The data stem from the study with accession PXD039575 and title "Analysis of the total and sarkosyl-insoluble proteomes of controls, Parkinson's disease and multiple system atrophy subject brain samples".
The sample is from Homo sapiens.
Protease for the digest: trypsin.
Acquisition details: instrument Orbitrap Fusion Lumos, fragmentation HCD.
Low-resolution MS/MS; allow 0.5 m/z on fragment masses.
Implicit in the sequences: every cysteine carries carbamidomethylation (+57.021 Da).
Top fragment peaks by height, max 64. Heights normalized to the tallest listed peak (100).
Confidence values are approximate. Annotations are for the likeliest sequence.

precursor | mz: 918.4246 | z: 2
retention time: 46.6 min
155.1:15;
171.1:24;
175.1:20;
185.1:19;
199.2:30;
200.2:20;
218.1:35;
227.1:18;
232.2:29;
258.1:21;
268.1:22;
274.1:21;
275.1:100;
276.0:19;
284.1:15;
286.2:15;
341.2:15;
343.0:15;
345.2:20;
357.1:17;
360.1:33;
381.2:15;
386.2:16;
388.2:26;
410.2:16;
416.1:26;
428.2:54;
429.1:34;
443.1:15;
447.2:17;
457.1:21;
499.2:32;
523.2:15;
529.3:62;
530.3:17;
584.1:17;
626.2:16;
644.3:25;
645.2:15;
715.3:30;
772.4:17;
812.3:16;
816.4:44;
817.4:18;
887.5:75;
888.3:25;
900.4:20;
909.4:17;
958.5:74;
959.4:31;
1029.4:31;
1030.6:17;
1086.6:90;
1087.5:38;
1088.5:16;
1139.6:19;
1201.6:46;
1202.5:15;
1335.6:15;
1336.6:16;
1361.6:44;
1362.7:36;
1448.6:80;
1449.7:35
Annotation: 275.1 = b(3), 1086.6 = y(12), 1448.6 = y(15), 887.5 = y(9), 958.5 = y(10), 529.3 = y(5), 1201.6 = y(13), 1361.6 = y(14), 816.4 = y(8), 1087.5 = y(12) iso1, 1362.7 = y(14) iso1, 1449.7 = y(15) iso1, 218.1 = b(2), 360.1 = a(4), 1029.4 = y(11), 959.4 = y(10) iso1, 715.3 = y(7), 232.2 = y(2), 416.1 = y(4), 388.2 = b(4), 644.3 = y(6), 888.3 = y(9) iso1, 457.1 = b(5)-H2O, 175.1 = y(1), 345.2 = y(3), 817.4 = y(8) iso1, 1030.6 = y(11) iso1, 447.2 = a(5), 530.3 = y(5) iso1, 772.4 = y(16)-H2O^2, 909.4 = prec-H2O^2, 626.2 = y(6)-H2O, 1202.5 = y(13) iso1
Assignment: CGGLSCN(deam)GAAATADLALGR - 0.90
Mods: deamidation on N7; Chemical formula: C72H122N24O28S2; Theoretical neutral mass: 1834.8302 Da; Bonds covered: 17 of 18; Source protein: Laminin subunit beta-2 (LAMB2, P55268); Protein positions: 1437-1455; Measured neutral mass: 1834.835 Da